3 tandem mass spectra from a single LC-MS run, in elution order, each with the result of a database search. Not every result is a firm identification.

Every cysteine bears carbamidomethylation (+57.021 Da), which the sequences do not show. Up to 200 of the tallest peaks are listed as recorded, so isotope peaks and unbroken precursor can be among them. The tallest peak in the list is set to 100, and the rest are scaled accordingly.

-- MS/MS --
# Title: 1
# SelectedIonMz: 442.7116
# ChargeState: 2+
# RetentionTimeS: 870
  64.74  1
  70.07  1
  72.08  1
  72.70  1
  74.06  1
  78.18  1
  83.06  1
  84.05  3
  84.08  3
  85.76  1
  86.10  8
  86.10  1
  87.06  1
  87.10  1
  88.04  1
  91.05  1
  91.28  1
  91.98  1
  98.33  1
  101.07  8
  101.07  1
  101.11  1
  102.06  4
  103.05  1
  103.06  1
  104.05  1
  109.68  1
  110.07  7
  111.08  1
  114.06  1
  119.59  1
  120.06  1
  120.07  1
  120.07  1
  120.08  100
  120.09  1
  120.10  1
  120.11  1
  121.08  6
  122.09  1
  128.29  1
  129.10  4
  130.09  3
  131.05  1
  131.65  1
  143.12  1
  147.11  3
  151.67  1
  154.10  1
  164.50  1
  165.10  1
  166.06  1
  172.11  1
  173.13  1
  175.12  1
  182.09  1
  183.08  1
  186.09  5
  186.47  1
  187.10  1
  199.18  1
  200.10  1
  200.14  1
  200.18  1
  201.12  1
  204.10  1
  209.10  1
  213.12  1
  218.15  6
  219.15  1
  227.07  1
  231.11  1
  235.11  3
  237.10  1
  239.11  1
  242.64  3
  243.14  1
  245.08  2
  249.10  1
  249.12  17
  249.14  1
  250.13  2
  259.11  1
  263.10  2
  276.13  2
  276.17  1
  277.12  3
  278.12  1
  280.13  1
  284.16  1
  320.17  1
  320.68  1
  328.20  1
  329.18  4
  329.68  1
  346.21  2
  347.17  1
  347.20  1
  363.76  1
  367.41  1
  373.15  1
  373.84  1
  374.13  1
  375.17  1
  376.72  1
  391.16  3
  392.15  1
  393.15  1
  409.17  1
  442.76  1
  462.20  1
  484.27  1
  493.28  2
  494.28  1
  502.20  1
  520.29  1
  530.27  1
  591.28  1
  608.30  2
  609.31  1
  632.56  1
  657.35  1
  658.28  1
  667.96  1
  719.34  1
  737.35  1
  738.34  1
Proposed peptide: FEDFQAK (prob. 0.85); something else (prob. 0.15)
Formula: C41H57N9O13 | Residues whose order the peaks leave open: none
Fragment ions:
- imm. E-H2O, 84.05
- imm. K-NH3, 84.08
- imm. D, 88.04
- imm. Q, 101.07
- imm. K, 101.11
- imm. E, 102.06
- imm. E isotope, 103.06
- imm. F, 120.08
- y1-H2O, 129.10
- y1-NH3, 130.09
- y1, 147.11
- QA-CO internal, 172.11
- QA internal, 200.10
- y2-H2O, 200.14
- y2-NH3, 201.12
- y2, 218.15
- y2 isotope, 219.15
- ED-H2O internal, 227.07
- DF-CO internal, 235.11
- ED internal, 245.08
- a2, 249.12
- a2 isotope, 250.13
- b2-H2O, 259.11
- DF internal, 263.10
- FQ internal, 276.13
- b2, 277.12
- b2 isotope, 278.12
- y3-H2O, 328.20
- y3-NH3, 329.18
- y3, 346.21
- FQA internal, 347.17
- b3-H2O, 374.13
- DFQ internal, 391.16
- b3, 392.15
- b3 isotope, 393.15
- DFQA internal, 462.20
- y4, 493.28
- y4 isotope, 494.28
- y5, 608.30
- y5 isotope, 609.31
- y6-H2O, 719.34
- y6, 737.35
- y6 isotope, 738.34

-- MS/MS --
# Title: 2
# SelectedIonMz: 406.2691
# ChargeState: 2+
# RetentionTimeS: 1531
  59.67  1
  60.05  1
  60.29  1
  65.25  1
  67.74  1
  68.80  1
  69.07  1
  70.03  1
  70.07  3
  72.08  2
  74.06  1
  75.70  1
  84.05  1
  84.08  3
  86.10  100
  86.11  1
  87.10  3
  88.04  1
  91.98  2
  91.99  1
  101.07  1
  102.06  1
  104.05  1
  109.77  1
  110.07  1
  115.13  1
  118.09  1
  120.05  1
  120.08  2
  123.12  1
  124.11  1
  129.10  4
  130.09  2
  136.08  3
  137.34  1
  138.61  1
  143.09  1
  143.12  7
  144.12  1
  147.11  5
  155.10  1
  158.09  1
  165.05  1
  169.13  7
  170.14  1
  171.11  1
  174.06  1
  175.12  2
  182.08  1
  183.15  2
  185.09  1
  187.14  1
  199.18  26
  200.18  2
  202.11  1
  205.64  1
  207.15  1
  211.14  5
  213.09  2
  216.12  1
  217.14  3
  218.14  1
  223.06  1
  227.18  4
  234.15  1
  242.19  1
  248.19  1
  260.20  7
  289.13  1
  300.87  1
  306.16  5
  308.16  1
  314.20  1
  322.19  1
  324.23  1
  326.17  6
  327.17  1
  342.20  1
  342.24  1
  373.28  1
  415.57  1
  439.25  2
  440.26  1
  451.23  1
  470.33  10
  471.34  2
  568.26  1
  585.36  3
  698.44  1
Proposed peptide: LIDPLLK (prob. 0.80); something else (prob. 0.20)
Fragment ions:
- imm. P, 70.07
- imm. K-NH3, 84.08
- imm. L/I, 86.10
- imm. L/I isotope, 87.10
- imm. D, 88.04
- y1-H2O, 129.10
- y1-NH3, 130.09
- y1, 147.11
- PL-CO internal, 183.15
- DP-CO internal, 185.09
- a2, 199.18
- a2 isotope, 200.18
- PL internal, 211.14
- DP internal, 213.09
- b2, 227.18
- y2-H2O, 242.19
- y2, 260.20
- PLL internal, 324.23
- IDP internal, 326.17
- IDP internal isotope, 327.17
- b3, 342.20
- y3, 373.28
- b4, 439.25
- b4 isotope, 440.26
- y4, 470.33
- y4 isotope, 471.34
- y5, 585.36
- y6, 698.44

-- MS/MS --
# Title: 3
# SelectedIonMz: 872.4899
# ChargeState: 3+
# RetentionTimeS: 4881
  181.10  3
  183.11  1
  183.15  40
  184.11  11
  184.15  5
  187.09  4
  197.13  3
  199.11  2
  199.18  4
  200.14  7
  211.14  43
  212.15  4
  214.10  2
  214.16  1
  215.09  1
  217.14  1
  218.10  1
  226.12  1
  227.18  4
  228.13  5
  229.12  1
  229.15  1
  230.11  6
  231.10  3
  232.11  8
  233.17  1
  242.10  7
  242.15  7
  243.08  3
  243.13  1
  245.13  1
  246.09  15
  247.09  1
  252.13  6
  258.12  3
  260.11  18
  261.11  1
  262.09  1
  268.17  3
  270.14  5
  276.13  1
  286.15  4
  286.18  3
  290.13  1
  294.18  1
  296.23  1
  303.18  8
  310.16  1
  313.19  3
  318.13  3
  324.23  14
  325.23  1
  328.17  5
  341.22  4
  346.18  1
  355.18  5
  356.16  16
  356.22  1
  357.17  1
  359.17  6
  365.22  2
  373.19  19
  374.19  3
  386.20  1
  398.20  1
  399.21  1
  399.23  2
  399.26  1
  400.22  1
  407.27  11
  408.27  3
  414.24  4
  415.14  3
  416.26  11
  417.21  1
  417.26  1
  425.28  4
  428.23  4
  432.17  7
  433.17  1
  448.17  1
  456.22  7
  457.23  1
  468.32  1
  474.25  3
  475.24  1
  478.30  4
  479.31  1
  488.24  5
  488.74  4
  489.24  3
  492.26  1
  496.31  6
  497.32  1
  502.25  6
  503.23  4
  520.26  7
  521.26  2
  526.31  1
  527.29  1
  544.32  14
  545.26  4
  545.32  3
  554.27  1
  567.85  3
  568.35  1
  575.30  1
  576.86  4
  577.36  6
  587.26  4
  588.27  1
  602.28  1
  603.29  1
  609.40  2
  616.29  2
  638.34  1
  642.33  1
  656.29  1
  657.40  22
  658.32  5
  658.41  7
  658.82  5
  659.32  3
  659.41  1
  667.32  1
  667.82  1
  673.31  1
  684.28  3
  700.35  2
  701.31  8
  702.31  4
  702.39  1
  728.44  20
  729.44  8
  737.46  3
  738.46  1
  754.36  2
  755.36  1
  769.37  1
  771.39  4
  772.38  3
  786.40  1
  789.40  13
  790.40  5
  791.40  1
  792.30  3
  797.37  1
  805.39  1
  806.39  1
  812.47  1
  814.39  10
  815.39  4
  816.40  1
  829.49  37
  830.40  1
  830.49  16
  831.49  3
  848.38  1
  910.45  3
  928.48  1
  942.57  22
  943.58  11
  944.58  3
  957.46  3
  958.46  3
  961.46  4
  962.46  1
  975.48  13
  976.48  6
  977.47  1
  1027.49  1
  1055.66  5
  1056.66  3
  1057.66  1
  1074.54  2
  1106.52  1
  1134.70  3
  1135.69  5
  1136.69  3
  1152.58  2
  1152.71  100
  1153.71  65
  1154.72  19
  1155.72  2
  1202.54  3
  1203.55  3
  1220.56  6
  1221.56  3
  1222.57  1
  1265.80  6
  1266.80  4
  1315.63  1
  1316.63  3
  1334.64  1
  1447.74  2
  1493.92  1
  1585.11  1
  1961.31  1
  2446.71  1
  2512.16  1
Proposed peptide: no reliable match

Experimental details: The sample is from Vibrio anguillarum. The digestion used trypsin. Mass spectrometer Q Exactive, fragmentation HCD.